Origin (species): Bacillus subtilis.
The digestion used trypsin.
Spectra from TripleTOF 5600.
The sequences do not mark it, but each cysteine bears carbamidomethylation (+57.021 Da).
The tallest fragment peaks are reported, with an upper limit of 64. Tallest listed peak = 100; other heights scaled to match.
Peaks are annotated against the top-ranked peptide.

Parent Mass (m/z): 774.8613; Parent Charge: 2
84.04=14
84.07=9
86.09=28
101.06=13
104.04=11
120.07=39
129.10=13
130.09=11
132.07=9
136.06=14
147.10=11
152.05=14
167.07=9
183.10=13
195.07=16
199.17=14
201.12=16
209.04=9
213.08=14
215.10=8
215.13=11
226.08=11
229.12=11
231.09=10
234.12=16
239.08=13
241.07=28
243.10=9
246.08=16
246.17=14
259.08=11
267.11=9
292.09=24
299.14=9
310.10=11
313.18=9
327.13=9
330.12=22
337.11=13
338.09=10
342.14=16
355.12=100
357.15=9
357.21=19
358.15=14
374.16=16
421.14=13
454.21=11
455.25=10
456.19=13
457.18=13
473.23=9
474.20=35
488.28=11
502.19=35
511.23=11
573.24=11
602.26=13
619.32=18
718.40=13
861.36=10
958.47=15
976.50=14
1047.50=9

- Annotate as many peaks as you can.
  355.12 is b3; 474.20 is a4; 502.19 is b4; 357.21 is y3-NH3; 619.32 is y5; 958.47 is y8-H2O; 718.40 is y6; 488.28 is y4; 573.24 is b5; 130.09 is y1-NH3; 327.13 is a3; 1047.50 is y9

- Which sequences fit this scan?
  (pyro)-QENFAEEVMNQVK
P(correct): 0.99